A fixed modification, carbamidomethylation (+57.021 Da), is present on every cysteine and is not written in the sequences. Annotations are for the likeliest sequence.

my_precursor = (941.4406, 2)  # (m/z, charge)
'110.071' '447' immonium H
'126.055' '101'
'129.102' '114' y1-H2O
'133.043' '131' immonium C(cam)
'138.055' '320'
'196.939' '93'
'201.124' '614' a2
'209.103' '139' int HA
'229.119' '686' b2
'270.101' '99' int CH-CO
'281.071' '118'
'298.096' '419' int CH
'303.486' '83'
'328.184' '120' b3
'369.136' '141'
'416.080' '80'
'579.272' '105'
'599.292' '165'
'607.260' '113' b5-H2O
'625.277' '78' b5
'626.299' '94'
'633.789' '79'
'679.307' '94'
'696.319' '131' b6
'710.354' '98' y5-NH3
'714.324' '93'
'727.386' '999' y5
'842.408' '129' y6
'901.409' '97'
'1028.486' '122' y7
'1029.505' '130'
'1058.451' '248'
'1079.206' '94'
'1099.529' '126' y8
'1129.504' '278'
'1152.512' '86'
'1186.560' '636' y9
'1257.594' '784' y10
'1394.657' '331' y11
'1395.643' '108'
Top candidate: EVVCHASAWDFYNRK
Certainty: 99%
Mods: only the fixed ones | Cleavages seen: 9 of 14 | Species: Homo sapiens | Residues the ladder does not order: E1-V2, F11-K15

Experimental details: Taxonomy: Homo sapiens. The sample: material: ejaculated spermatozoa. Digest: trypsin. Fragmentation by HCD.